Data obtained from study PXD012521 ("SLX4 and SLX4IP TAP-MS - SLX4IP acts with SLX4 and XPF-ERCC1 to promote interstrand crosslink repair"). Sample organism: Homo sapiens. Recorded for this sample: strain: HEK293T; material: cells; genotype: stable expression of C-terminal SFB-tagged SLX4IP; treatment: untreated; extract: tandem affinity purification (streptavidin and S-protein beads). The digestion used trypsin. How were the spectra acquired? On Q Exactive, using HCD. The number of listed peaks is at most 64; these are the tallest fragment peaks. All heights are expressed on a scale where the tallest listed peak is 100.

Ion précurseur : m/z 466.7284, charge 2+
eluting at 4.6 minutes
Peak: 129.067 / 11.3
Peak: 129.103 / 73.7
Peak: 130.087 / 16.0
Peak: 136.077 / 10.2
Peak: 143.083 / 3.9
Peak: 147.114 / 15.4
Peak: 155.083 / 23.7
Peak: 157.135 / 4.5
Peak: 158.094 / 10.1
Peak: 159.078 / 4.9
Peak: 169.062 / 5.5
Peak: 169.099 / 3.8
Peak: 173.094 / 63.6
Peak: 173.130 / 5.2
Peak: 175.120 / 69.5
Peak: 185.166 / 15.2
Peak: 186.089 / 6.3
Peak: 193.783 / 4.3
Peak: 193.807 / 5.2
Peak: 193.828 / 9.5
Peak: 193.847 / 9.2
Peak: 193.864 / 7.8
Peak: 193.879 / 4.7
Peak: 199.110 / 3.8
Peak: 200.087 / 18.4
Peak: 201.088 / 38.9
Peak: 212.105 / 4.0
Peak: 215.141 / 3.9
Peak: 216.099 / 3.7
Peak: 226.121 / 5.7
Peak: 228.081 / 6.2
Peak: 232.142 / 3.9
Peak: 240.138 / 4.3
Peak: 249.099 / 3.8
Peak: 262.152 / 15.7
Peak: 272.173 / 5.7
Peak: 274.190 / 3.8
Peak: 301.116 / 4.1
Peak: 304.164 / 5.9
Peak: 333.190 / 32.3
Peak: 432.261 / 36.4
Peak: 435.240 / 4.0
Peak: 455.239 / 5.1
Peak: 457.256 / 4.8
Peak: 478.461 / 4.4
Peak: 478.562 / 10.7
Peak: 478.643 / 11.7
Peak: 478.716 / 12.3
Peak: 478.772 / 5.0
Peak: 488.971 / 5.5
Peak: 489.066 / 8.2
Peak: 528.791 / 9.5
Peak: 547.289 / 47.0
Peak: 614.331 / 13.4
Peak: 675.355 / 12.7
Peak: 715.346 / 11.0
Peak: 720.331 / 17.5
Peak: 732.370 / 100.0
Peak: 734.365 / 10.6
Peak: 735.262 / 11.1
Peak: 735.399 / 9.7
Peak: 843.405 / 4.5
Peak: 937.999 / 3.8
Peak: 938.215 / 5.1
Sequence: AEGQDVASR, probability 0.99
PTMs: none
Molecular formula: C36H61N13O16
Theoretical neutral mass: 931.4359 Da
Share of listed intensity explained: 50%
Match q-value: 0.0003
Protein: F-box/WD repeat-containing protein 8 (FBXW8, Q8N3Y1)
Position in protein: 74-82
Organism: Homo sapiens
Stretches of unproven order: A1-E2
Fragment ions: 158.094 [y1-NH3]; 159.078 [int AS]; 173.094 [a2]; 175.120 [y1]; 186.089 [int GQ]; 201.088 [b2]; 262.152 [y2]; 301.116 [int GQD]; 333.190 [y3]; 432.261 [y4]; 547.289 [y5]; 675.355 [y6]; 715.346 [y7-NH3]; 732.370 [y7]; 843.405 [y8-H2O]